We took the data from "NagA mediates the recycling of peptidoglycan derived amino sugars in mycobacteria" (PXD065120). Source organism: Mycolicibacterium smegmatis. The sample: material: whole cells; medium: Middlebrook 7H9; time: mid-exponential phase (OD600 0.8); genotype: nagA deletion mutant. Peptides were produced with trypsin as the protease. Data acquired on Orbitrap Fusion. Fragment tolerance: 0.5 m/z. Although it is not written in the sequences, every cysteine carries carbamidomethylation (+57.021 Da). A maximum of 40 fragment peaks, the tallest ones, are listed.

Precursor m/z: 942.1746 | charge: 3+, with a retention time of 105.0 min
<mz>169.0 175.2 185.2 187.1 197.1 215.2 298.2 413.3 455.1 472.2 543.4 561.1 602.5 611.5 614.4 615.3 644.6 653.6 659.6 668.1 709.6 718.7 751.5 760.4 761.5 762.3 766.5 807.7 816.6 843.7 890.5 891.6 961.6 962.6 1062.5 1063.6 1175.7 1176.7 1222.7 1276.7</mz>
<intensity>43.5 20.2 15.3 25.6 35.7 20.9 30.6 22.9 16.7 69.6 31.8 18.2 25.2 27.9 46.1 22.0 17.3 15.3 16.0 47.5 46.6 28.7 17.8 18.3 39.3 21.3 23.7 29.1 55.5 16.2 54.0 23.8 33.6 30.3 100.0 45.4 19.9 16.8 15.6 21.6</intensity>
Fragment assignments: [(175.2, "y1 +R"), (472.2, "y4 +PVT"), (543.4, "y5 +A"), (614.4, "y6 +A"), (761.5, "y7 +F"), (890.5, "y8 +E"), (961.6, "y9 +A"), (1062.5, "y10 +T"), (1175.7, "y11 +I"), (1276.7, "y12 +T"), (197.1, "b2 +PV"), (298.2, "b3 +T"), (413.3, "b4 +D"), (561.1, "b10²⁺"), (611.5, "b11²⁺ +T"), (668.1, "b12²⁺ +L"), (718.7, "b13²⁺ +T"), (760.4, "b7-NH3"), (709.6, "b13-H2O²⁺"), (816.6, "b15-H2O²⁺"), (169.0, "a2"), (615.3, "y6 M+1"), (762.3, "y7 M+1"), (891.6, "y8 M+1"), (1063.6, "y10 M+1"), (1176.7, "y11 M+1")]
Likeliest peptide: PVTDVKHDLDTLTLTITAEFAAPVTR
Conf.: 99%
Modified residues: none
Monoisotopic mass: 2823.5018 Da
Mass error: +0.1 ppm
Bonds covered: 17 of 25
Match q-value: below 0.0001
Organism: Mycolicibacterium smegmatis
Measured neutral mass: 2823.502 Da
Stretches of unproven order: P1-V2, V5-D10, P23-T25